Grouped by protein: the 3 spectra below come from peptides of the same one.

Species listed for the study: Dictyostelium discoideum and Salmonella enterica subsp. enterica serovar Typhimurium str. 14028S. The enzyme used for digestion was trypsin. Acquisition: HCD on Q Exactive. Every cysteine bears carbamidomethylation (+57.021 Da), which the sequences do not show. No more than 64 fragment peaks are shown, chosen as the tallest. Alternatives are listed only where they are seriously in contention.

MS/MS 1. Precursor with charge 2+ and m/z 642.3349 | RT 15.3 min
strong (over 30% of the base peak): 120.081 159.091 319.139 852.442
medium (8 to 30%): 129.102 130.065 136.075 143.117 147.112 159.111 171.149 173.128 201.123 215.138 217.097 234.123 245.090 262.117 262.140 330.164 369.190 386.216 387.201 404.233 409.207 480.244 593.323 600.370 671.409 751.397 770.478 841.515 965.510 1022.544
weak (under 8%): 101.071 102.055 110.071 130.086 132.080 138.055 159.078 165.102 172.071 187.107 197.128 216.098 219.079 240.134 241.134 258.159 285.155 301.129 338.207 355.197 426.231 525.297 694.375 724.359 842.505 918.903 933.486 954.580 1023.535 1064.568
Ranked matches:
  FNGITGTIAFDK | very high
Identified fragments:
- y1, 147.112
- y2, 262.140
- y3, 409.207
- y4, 480.244
- y5, 593.323
- y6, 694.375
- y7, 751.397
- y8, 852.442
- b2, 262.117
- b3, 319.139
- y1-H2O, 129.102
- y1-NH3, 130.086
- b2-NH3, 245.090
- b3-H2O, 301.129
- a2, 234.123
- internal-NG, 172.071
- internal-IT-H2O, 197.128
- internal-IT, 215.138
- internal-NGI, 285.155
- immonium F, 120.081

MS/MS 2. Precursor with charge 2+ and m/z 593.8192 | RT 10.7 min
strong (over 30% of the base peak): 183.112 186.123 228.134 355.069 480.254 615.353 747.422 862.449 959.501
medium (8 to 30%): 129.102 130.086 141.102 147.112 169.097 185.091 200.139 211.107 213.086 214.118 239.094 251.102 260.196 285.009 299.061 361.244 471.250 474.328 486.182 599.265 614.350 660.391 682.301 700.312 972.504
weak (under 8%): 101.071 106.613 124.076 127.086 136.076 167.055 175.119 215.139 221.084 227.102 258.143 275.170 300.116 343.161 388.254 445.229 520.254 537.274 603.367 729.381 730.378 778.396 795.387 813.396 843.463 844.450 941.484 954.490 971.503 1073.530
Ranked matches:
  INPDSGEITLK | very high
Identified fragments:
- y1, 147.112
- y2, 260.196
- y3, 361.244
- y4, 474.328
- y5, 603.367
- y6, 660.391
- y7, 747.422
- y8, 862.449
- y9, 959.501
- y9²⁺, 480.254
- y10²⁺, 537.274
- b2, 228.134
- y1-H2O, 129.102
- y1-NH3, 130.086
- y9-H2O, 941.484
- y9-H2O²⁺, 471.250
- b2-NH3, 211.107
- a2, 200.139
- internal-PD-CO, 185.091
- internal-PD, 213.086
- internal-IT, 215.139
- internal-PDS, 300.116
- internal-PDSGE, 486.182
- internal-PDSGEI, 599.265

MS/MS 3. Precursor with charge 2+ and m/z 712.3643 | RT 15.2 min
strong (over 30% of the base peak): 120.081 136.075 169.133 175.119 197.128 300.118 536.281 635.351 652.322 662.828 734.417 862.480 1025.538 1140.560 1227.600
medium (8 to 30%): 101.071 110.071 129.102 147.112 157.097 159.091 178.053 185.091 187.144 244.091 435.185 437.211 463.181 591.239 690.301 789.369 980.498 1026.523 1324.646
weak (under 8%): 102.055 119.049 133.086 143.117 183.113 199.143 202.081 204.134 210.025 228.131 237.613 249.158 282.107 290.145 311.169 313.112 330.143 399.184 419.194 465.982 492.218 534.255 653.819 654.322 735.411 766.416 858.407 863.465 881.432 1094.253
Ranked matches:
  VPSDYQVVVFDR | very high
Identified fragments:
- y1, 175.119
- y2, 290.145
- y3, 437.211
- y4, 536.281
- y5, 635.351
- y6, 734.417
- y7, 862.480
- y8, 1025.538
- y9, 1140.560
- y10, 1227.600
- y11, 1324.646
- y11²⁺, 662.828
- b2, 197.128
- b4, 399.184
- b6, 690.301
- b7, 789.369
- y11-H2O²⁺, 653.819
- y11-NH3²⁺, 654.322
- a2, 169.133
- internal-PS-CO, 157.097
- internal-PS, 185.091
- internal-VV, 199.143
- internal-QV, 228.131
- internal-PSD-H2O, 282.107
- internal-PSD, 300.118
- internal-PSDY, 463.181
- internal-PSDYQ, 591.239
- immonium Q, 101.071
- immonium F, 120.081
- immonium Y, 136.075

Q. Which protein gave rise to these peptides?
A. Metabotropic glutamate receptor-like protein E (grlE, Q54ET0, Dictyostelium discoideum).

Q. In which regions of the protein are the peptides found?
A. FNGITGTIAFDK (360-371), INPDSGEITLK (400-410), VPSDYQVVVFDR (422-433).

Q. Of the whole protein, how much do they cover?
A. Coverage by residue: 35 of 816 (4%).